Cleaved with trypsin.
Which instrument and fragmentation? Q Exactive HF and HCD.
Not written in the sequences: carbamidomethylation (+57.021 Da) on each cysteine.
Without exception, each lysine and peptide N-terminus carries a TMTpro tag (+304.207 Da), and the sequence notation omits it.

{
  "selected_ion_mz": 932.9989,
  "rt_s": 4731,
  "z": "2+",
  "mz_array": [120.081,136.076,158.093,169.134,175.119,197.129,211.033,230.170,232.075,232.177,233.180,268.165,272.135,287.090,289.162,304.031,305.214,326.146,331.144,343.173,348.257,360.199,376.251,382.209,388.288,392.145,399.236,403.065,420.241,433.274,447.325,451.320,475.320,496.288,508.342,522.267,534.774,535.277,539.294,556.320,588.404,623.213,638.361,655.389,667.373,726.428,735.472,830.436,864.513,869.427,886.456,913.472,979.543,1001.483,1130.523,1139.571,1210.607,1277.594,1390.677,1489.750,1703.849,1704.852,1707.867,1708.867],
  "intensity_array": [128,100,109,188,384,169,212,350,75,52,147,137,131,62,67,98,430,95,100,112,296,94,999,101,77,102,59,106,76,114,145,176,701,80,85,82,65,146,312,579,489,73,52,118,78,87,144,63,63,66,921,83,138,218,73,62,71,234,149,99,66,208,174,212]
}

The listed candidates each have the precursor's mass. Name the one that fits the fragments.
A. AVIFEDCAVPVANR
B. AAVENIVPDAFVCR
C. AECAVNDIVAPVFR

(A)
Series b and y, matched ions: 20 for A, 3 for B and 3 for C.

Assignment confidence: very high, 99%
Peak annotations: F immonium at 120.08, y1-17 at 158.09, internal VP-28 at 169.13, y1 at 175.12, internal VP at 197.13, internal CA at 232.08, internal AVP at 268.17, y2-17 at 272.14, y2 at 289.16, intact tag at 305.21, internal CAV at 331.14, y3-17 at 343.17, a1 at 348.26, y3 at 360.20, b1 at 376.25, internal PVAN at 382.21, internal FED at 392.15, a2 at 447.33, b2 at 475.32, y5-17 at 539.29, y5 at 556.32, b3 at 588.40, y6-17 at 638.36, y6 at 655.39, y7 at 726.43, b4 at 735.47, b5 at 864.51, y8-17 at 869.43, y8 at 886.46, b6 at 979.54, y9 at 1001.48, y10 at 1130.52, b7 at 1139.57, b8 at 1210.61, y11 at 1277.59, y12 at 1390.68, y13 at 1489.75